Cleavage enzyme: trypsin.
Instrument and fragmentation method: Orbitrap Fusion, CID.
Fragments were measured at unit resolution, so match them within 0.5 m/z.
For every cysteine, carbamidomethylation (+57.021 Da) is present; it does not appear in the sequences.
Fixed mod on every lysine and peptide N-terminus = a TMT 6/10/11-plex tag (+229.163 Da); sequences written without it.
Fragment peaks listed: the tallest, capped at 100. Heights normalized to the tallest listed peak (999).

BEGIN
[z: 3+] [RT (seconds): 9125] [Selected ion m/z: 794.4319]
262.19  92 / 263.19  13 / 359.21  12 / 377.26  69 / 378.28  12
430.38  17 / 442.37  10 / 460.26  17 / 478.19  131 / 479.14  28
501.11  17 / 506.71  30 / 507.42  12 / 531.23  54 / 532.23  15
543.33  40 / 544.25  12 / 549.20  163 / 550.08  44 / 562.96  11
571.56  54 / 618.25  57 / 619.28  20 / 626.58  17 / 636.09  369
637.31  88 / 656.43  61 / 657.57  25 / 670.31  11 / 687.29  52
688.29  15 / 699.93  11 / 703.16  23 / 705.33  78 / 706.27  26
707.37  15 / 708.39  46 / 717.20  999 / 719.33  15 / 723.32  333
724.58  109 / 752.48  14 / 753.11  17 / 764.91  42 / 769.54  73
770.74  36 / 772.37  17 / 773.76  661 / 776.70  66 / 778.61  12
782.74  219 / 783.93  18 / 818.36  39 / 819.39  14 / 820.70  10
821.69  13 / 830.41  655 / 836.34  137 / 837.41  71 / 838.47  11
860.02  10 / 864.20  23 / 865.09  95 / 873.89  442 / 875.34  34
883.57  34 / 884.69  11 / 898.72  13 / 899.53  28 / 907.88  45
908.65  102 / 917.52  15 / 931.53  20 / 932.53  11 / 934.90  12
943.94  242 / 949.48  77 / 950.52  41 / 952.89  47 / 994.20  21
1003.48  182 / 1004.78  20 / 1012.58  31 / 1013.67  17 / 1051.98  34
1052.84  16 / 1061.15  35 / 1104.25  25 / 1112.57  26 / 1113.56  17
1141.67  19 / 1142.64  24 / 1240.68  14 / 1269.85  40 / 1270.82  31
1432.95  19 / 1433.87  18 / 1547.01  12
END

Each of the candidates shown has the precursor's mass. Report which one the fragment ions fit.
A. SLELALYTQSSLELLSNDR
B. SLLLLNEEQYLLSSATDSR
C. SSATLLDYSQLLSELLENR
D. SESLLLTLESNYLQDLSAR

Which one? B, SLLLLNEEQYLLSSATDSR. Count the b and y ions that match: 3 for A, 19 for B, 6 for C and 1 for D.

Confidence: confident, 99%
Fragment matches: 717.20 -> b10++; 773.76 -> b11++; 830.41 -> b12++; 873.89 -> b13++; 723.32 -> y7; 943.94 -> b15-H2O++ or b15-NH3++; 1003.48 -> b16++; 549.20 -> y5; 836.34 -> y8; 478.19 -> y4; 262.19 -> y2; 705.33 -> y7-H2O; 949.48 -> y9; 769.54 -> b5; 837.41 -> y8 isotope; 377.26 -> y3; 656.43 -> b4; 618.25 -> y6-H2O; 531.23 -> y5-H2O; 550.08 -> y5 isotope; 950.52 -> y9 isotope; 543.33 -> b3; 1269.85 -> b9; 818.36 -> y8-H2O; 883.57 -> b6; 1012.58 -> b7; 1270.82 -> b9 isotope; 479.14 -> y4 isotope; 1112.57 -> y10; 1104.25 -> b18++; 657.57 -> b4 isotope; 994.20 -> b16-H2O++; 1013.67 -> b7 isotope; 1113.56 -> y10 isotope; 532.23 -> y5-H2O isotope; 819.39 -> y8-H2O isotope; 378.28 -> y3 isotope; 544.25 -> b3 isotope; 884.69 -> b6 isotope